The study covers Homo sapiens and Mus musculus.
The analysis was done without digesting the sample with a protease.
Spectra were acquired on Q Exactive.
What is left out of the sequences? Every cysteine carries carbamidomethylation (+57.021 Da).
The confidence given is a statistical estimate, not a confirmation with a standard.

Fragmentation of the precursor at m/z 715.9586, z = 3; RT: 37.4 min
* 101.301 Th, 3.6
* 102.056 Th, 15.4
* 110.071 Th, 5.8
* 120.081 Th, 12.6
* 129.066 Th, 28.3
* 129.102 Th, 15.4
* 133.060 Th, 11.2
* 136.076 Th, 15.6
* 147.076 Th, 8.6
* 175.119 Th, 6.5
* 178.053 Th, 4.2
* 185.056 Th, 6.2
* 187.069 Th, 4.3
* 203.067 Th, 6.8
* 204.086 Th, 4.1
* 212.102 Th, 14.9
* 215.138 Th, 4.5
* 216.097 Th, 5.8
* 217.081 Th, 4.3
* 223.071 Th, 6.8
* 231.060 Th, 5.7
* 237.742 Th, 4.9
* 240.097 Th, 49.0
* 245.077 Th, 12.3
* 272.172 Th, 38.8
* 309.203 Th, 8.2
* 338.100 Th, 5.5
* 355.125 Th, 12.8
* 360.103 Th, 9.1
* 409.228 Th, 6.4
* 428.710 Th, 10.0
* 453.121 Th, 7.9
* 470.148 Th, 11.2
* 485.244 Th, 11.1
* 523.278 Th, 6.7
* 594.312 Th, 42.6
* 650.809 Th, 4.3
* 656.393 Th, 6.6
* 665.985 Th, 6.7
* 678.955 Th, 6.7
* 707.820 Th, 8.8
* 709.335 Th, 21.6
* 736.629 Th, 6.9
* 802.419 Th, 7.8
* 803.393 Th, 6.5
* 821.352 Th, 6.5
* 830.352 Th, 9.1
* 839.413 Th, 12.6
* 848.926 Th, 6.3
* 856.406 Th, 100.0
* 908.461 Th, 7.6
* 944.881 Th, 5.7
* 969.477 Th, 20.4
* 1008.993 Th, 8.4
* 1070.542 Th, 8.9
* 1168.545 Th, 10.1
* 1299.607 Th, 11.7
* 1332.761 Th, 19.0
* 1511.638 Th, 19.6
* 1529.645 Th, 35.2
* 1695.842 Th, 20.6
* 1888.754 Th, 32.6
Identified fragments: a1 at 102.06, imm(H) at 110.07, imm(F) at 120.08, y1 at 175.12, int. DA at 187.07, int. DD-CO at 203.07, int. TL at 215.14, int. NT at 216.10, int. DE-CO at 217.08, int. DD at 231.06, b2-H2O at 240.10, int. DE at 245.08, y2 at 272.17, b3-H2O at 355.13, int. DDE at 360.10, y3 at 409.23, y7(2+) at 428.71, b4-H2O at 470.15, y8(2+) at 485.24, y4 at 523.28, y5 at 594.31, y12(2+) at 707.82, y6 at 709.34, y14-NH3(2+) at 821.35, y7 at 856.41, y16(2+) at 944.88, y8 at 969.48, y9 at 1070.54, y11 at 1299.61, y13-H2O at 1511.64, y13 at 1529.65, y16 at 1888.75
Peptide candidates:
1) EQDDEDDDNTLFDANHPR (0.99)
Molecular formula: C86H124N26O39 | Calculated mass: 2144.8519 Da | Precursor mass error: +1.0 ppm | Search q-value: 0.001